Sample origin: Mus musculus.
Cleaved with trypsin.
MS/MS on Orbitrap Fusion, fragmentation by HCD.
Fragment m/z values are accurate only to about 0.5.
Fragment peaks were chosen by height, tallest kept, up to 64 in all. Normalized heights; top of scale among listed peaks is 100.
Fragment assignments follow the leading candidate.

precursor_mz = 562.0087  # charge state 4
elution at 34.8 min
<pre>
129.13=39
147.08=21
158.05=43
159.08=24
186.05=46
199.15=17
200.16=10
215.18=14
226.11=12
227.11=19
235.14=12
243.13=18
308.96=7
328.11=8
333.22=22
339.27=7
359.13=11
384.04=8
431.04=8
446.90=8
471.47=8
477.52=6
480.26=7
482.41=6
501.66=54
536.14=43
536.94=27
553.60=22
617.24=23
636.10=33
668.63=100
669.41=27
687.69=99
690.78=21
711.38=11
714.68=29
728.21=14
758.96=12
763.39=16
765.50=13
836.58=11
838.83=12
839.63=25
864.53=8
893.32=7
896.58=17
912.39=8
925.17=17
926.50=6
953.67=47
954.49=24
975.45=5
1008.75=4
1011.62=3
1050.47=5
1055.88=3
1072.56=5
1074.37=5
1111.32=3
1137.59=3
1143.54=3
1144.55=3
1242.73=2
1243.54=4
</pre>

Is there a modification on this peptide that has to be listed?
Negative.

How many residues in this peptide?
The peptide has 22 residues.

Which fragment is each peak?
147.08: y1, 333.22: y2, 308.96: y4++, 763.39: y5, 838.83: y15++, 896.58: y16++, 925.17: y17++, 617.24: y17+++, 953.67: y18++, 636.10: y18+++, 668.63: y19+++, 687.69: y20+++, 711.38: y21+++, 186.05: b2, 243.13: b3, 199.15: b5++, 477.52: b11++, 129.13: y1-H2O, 975.45: y7-H2O, 226.11: b3-NH3, 158.05: a2, 215.18: a3

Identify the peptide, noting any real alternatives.
NAGPGGDGGNRGGKGDDFPWWK
Match probability: 99%

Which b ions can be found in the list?
b2, b3, b5 and b11.